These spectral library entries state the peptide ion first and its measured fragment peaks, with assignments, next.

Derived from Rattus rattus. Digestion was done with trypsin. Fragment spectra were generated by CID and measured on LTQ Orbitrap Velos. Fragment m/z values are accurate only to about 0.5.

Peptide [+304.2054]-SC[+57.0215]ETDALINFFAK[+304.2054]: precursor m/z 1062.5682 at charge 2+
374.32 (60)
392.30 (53) = b1
451.35 (259) = y1
452.30 (50) = y1 13C
522.31 (201) = y2
523.34 (55) = y2 13C
552.37 (47) = b2
653.38 (45) = a3
669.46 (149) = y3
670.43 (50) = y3 13C
681.32 (158) = b3
682.44 (42) = b3 13C
728.36 (93)
729.22 (43)
737.45 (62)
738.45 (45)
739.46 (51)
764.43 (61) = b4-H2O
782.52 (77)
816.55 (143) = y4
817.62 (75) = y4 13C
825.52 (39)
879.54 (101)
897.44 (999) = b5
898.46 (320) = b5 13C
899.43 (49)
924.64 (43)
930.59 (328) = y5
931.57 (173) = y5 13C
950.58 (49)
968.45 (505) = b6
969.46 (214) = b6 13C
970.47 (40)
1017.26 (40)
1031.93 (36)
1035.92 (86)
1036.72 (54)
1081.54 (528) = b7
1082.58 (214) = b7 13C
1083.51 (47)
1156.69 (109) = y7
1157.74 (118)
1176.73 (56) = b8-H2O
1194.60 (435) = b8
1195.58 (244) = b8 13C
1196.60 (53)
1207.59 (35)
1209.79 (36) = y8-H2O
1227.71 (563) = y8
1228.76 (397) = y8 13C
1229.78 (97)
1280.20 (45)
1308.61 (193) = b9
1309.62 (127) = b9 13C
1310.61 (61)
1313.90 (42)
1342.87 (59) = y9
1343.98 (63)
1347.44 (61)
1348.33 (64)
1404.81 (46)
1437.65 (37) = b10-H2O
1443.81 (118) = y10
1444.84 (87) = y10 13C
1455.66 (198) = b10
1456.63 (165) = b10 13C
1572.84 (47) = y11
1602.71 (171) = b11
1603.68 (146) = b11 13C
1604.71 (52)
1657.79 (40)
1673.77 (220) = b12
1674.68 (260) = b12 13C
1675.73 (84)
1690.90 (99)
1691.72 (183)
1692.90 (85)
1732.74 (65)
1733.78 (112)
1801.83 (96)
1802.99 (109)
1803.92 (64)
1819.88 (604)
1820.89 (923)
1822.00 (344)
1902.99 (63)
1903.97 (75)
1904.98 (72)
1906.03 (175)
1907.04 (265)
1907.97 (58)
1961.69 (35)
1962.78 (46)
1964.88 (61)
1977.85 (46)
1979.01 (52)
1979.92 (41)
1980.94 (46)
1981.97 (73)
1982.83 (55)
Confidence: confident, 99%

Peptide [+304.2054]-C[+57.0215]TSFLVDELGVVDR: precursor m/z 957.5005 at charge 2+
374.39 (208)
389.35 (56) = y3
437.36 (43) = a1
451.45 (55)
465.35 (180) = b1
545.31 (100) = y5
548.35 (61) = b2-H2O
566.32 (73) = b2
635.34 (83) = b3-H2O
653.32 (102) = b3
658.32 (326) = y6
659.38 (97) = y6 13C
754.27 (52)
769.31 (182) = y7-H2O
770.36 (76)
772.31 (99) = a4
782.26 (146) = b4-H2O
783.26 (50) = b4-H2O 13C
787.33 (999) = y7
788.33 (370) = y7 13C
789.31 (80)
800.27 (233) = b4
801.32 (68) = b4 13C
809.44 (45)
832.43 (48)
885.38 (121) = a5 or y8-NH3
886.43 (45)
894.45 (75)
895.38 (41)
901.72 (123)
902.41 (361) = y8
903.27 (237) = y8 13C
904.31 (61)
912.26 (90)
913.27 (318) = b5
914.25 (145) = b5 13C
915.32 (44)
967.59 (45)
1001.29 (283) = y9
1002.28 (177) = y9 13C
1003.27 (52)
1011.65 (45)
1012.35 (209) = b6
1013.29 (149) = b6 13C
1014.23 (50)
1041.50 (49)
1113.58 (47)
1114.36 (175) = y10
1115.14 (268)
1116.10 (127)
1126.55 (49)
1127.32 (366) = b7
1128.06 (427)
1128.96 (278)
1129.99 (112)
1229.52 (44)
1256.00 (47)
1256.76 (189) = b8
1257.76 (120) = b8 13C
1258.72 (46)
1261.73 (230) = y11
1262.79 (147) = y11 13C
1327.94 (51)
1348.76 (272) = y12
1349.78 (219) = y12 13C
1350.78 (51)
1369.68 (121) = b9
1370.79 (66) = b9 13C
1426.81 (69) = b10
1427.78 (47) = b10 13C
1449.74 (483) = y13
1450.78 (384) = y13 13C
1451.79 (148)
1500.71 (73)
1501.74 (46)
1518.78 (51)
1525.71 (88) = b11
1526.80 (59) = b11 13C
1591.80 (59)
1592.74 (134)
1593.75 (81)
1609.74 (790)
1610.74 (659)
1611.72 (278)
1612.75 (63)
1693.75 (53)
1694.83 (57)
1695.78 (124)
1696.73 (77)
1739.05 (58)
1739.89 (151) = b13
1740.79 (120) = b13 13C
1741.81 (69)
1767.84 (55)
1768.82 (69)
1769.85 (80)
1770.85 (60)
1771.87 (69)
1772.87 (56)
1773.82 (45)
Confidence: confident, 99%

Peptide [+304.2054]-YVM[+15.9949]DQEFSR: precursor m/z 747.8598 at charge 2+
305.30 (11)
409.30 (31) = y3
419.34 (12)
420.32 (20)
434.29 (13)
440.38 (26) = a1
451.34 (20)
468.29 (87) = b1
469.30 (15) = b1 13C
491.25 (11)
517.41 (10)
520.41 (14)
535.32 (11)
539.33 (14)
567.36 (43) = b2
574.37 (11)
575.42 (18)
590.37 (15)
602.38 (15)
603.66 (12)
606.42 (13)
616.38 (44)
617.35 (22)
618.39 (17)
619.30 (12)
620.44 (19)
631.70 (12)
632.38 (13)
633.45 (14)
634.43 (93)
635.42 (54)
648.41 (27) = y5-H2O
649.35 (28) = y5-NH3
650.53 (25)
666.35 (183) = y5
667.41 (58) = y5 13C
677.50 (18)
684.33 (13)
686.67 (11)
693.58 (11)
694.42 (17)
695.15 (12)
703.41 (13)
704.38 (21)
707.16 (25)
711.57 (20)
712.55 (14)
714.65 (32)
716.09 (999)
717.12 (24)
718.28 (13)
719.48 (40)
720.52 (41)
764.51 (12)
765.46 (68)
766.49 (20)
781.52 (17)
816.63 (10)
829.49 (72) = b4
830.45 (24) = b4 13C
856.83 (10)
864.46 (51)
865.51 (23)
873.63 (26)
874.59 (15)
893.79 (11)
928.51 (29) = y7
929.57 (11) = y7 13C
963.53 (77)
964.53 (39)
1022.38 (24)
1027.48 (58) = y8
1028.54 (27) = y8 13C
1086.61 (21) = b6
1126.57 (110)
1127.55 (65)
1188.74 (11)
1190.56 (92)
1191.63 (49)
1212.54 (22)
1213.57 (12)
1274.60 (11)
1275.61 (10)
1276.58 (18)
1288.70 (11)
1348.68 (13)
1352.74 (14)
Confidence: confident, 98%

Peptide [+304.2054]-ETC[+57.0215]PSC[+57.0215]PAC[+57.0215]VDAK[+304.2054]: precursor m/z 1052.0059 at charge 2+
433.40 (131)
434.38 (477) = b1
451.40 (282) = y1
491.28 (92)
517.30 (109) = b2-H2O
522.34 (887) = y2
523.32 (158) = y2 13C
535.30 (242) = b2
586.35 (160)
604.30 (263)
637.49 (130) = y3
649.54 (76)
651.41 (85)
667.49 (131)
677.45 (97)
678.47 (70)
679.42 (75)
695.32 (601) = b3
696.45 (124) = b3 13C
736.58 (175) = y4
790.58 (70)
861.52 (111)
895.67 (78)
896.63 (169)
923.60 (92)
930.56 (111)
932.49 (89)
941.86 (133)
948.63 (322)
949.58 (121)
950.54 (83)
978.71 (97)
988.59 (490)
993.59 (72)
1003.53 (77)
1006.85 (80)
1007.89 (161)
1011.29 (265)
1012.65 (114)
1020.46 (250)
1021.30 (234)
1022.00 (238)
1022.64 (181)
1023.57 (98)
1024.58 (144)
1064.60 (580) = y7
1065.63 (271) = y7 13C
1066.63 (125)
1189.99 (83)
1190.66 (140)
1201.50 (75)
1207.61 (227) = b8 or y8-NH3
1208.49 (93)
1212.39 (74)
1224.71 (125) = y8
1225.63 (88) = y8 13C
1261.59 (86)
1276.72 (103)
1293.60 (70) = y9-H2O
1312.74 (89)
1321.86 (91)
1367.47 (171) = b9
1369.61 (74)
1377.00 (86)
1390.71 (108) = y10-H2O
1391.82 (80) = y10-H2O 13C
1408.71 (779) = y10
1409.72 (425) = y10 13C
1410.78 (205)
1431.61 (73)
1432.43 (72)
1440.61 (71)
1466.43 (171)
1467.67 (94)
1568.73 (109) = y11
1569.79 (88) = y11 13C
1581.62 (999) = b11
1582.60 (727) = b11 13C
1583.69 (293)
1651.81 (76) = y12-H2O
1652.69 (315) = b12
1653.78 (166) = b12 13C
1654.71 (73)
1669.73 (480) = y12
1670.75 (479) = y12 13C
1671.78 (271)
1684.00 (88)
1780.83 (335)
1781.86 (142)
1798.05 (80)
1798.90 (886)
1799.81 (654)
1800.91 (518)
1881.61 (79)
1882.69 (206)
1883.89 (194)
1884.97 (302)
1885.91 (194)
1886.82 (82)
1963.02 (90)
Confidence: confident, 99%

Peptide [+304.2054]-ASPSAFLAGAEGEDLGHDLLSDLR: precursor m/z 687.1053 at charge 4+
288.33 (61)
330.29 (42)
342.15 (52)
344.18 (46)
376.34 (89)
424.29 (44)
430.21 (48)
431.24 (62)
432.29 (77)
433.27 (119) = b6^2
445.34 (64)
451.36 (217)
452.37 (115)
459.24 (61)
463.36 (77)
477.23 (80)
480.89 (58)
489.94 (464) = y4
525.33 (259) = b8^2
533.25 (42)
548.39 (103)
549.34 (71)
553.84 (107) = b9^2
564.38 (49)
572.06 (44)
573.29 (45)
578.28 (42)
579.25 (79)
580.32 (103)
585.30 (69)
587.31 (47)
588.40 (44)
589.26 (129)
590.13 (86)
598.35 (63)
599.40 (64)
600.29 (46)
603.09 (195) = y5
613.69 (47)
614.38 (54)
615.42 (68)
622.39 (69)
627.60 (79)
628.33 (58)
636.49 (42)
644.28 (42)
646.91 (70)
652.27 (43)
653.66 (82)
656.25 (61)
657.32 (47)
658.24 (54)
659.19 (159)
698.52 (44)
705.33 (73)
711.30 (47)
714.87 (103)
716.98 (56)
718.19 (187) = b5
720.07 (290) = y13^2
720.77 (56)
721.93 (46)
725.30 (45)
730.20 (49)
736.40 (45)
738.03 (47)
746.13 (84)
752.50 (133)
758.75 (50)
775.67 (52)
781.47 (90)
784.60 (67)
803.79 (55)
806.23 (60)
807.18 (60)
808.46 (50)
811.71 (61)
814.18 (64)
820.07 (207)
839.53 (79)
840.17 (65)
846.28 (63)
847.19 (43)
848.69 (999) = y16^2
860.95 (58)
865.27 (302) = b6
877.04 (87)
884.12 (510) = y17^2
884.74 (160)
903.25 (50)
918.93 (48)
919.64 (45)
940.65 (101) = y18^2
978.13 (59)
1007.25 (44)
1014.45 (66)
1015.19 (187) = b18^2
1051.28 (44)
1071.47 (89)
1072.22 (52)
Confidence: confident, 99%